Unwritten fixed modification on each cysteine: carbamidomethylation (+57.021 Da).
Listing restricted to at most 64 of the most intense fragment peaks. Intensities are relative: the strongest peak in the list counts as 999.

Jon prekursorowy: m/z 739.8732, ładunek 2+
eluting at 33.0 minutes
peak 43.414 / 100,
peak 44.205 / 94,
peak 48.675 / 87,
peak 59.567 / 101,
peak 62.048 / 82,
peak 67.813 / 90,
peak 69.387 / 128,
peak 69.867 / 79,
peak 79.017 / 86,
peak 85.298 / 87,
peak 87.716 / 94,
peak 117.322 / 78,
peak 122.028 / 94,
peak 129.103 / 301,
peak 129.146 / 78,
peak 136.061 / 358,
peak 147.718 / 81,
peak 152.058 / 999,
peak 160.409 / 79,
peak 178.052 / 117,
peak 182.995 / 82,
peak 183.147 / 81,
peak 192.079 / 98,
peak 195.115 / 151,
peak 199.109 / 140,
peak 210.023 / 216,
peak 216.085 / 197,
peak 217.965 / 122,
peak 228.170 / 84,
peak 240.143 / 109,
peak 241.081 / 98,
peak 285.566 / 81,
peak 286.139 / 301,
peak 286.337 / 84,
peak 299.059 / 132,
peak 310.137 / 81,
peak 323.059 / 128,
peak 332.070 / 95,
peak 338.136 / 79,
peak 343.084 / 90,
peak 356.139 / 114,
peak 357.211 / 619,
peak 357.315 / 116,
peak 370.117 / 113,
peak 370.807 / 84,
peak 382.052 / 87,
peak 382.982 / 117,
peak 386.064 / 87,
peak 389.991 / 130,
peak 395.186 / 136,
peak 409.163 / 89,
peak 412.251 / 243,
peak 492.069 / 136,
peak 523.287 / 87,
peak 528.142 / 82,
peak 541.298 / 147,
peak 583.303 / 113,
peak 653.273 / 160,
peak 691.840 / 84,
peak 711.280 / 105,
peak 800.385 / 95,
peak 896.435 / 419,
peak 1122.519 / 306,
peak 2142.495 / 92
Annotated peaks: 412.251 is y4, 541.298 is y5 +E, 896.435 is y8 +PEE, 1122.519 is y10 +PE, 228.170 is b2 +VK, 357.211 is b3 +E, 583.303 is b5 +PE, 523.287 is y5-H2O, 653.273 is int PEEEPA, 711.280 is int PEPEEE
Best hit: VKEPEPEEEPAPK (90%)
PTMs: none
Elemental formula: C65H103N15O24
Precursor error: +1.2 ppm
Backbone bonds with an ion: 5 of 12
Protein match: Uncharacterized protein (CHLRE_02g081250v5, A0A2K3E0L8)
Position in protein: 611-623
Organism: Chlamydomonas reinhardtii
Neutral mass: 1477.732 Da

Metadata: The sample analysed here came from Chlamydomonas reinhardtii. Conditions of this sample: strain: CC-503 cw92 mt+; material: cells; extract: nuclear proteins; medium: TAP medium; time: 24 h. Enzymatic digestion was performed using trypsin. What were the spectra measured on? maXis.